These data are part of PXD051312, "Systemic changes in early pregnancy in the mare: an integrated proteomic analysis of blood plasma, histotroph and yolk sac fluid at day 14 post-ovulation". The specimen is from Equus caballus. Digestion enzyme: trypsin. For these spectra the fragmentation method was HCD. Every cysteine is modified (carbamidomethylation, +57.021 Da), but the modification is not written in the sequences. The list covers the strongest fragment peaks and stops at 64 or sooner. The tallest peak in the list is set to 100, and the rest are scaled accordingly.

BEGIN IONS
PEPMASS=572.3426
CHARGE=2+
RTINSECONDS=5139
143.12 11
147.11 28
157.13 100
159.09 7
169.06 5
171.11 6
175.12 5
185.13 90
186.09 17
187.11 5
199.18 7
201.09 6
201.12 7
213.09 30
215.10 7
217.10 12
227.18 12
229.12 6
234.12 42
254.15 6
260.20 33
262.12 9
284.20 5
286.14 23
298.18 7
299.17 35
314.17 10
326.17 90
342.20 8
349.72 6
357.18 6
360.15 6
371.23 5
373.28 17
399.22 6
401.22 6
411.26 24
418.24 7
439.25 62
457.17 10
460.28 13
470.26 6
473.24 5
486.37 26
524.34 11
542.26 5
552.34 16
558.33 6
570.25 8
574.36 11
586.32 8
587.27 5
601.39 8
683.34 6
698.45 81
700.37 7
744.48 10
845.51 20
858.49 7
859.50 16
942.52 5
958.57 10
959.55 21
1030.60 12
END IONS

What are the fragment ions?
147.11 = y1, 260.20 = y2, 373.28 = y3, 486.37 = y4, 601.39 = y5, 698.45 = y6, 349.72 = y6^2, 845.51 = y7, 959.55 = y8, 1030.60 = y9, 185.13 = b2, 299.17 = b3, 942.52 = y8-17, 157.13 = a2, 186.09 = internal AN, 199.18 = internal LL-28, 201.12 = internal DL-28, 213.09 = internal PD, 227.18 = internal LL, 229.12 = internal DL, 234.12 = internal NF-28, 262.12 = internal NF, 326.17 = internal PDL, 342.20 = internal DLL, 360.15 = internal FPD, 439.25 = internal PDLL, 473.24 = internal FPDL, 552.34 = internal PDLLI

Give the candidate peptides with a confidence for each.
LANFPDLLIK [almost certain]

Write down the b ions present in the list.
b2 and b3.

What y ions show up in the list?
y1, y2, y3, y4, y5, y6, y7, y8 and y9.

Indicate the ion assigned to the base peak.
m/z: 157.13 | Ion: a2 | Description: the first 2 residues (LA), charge 1+, minus CO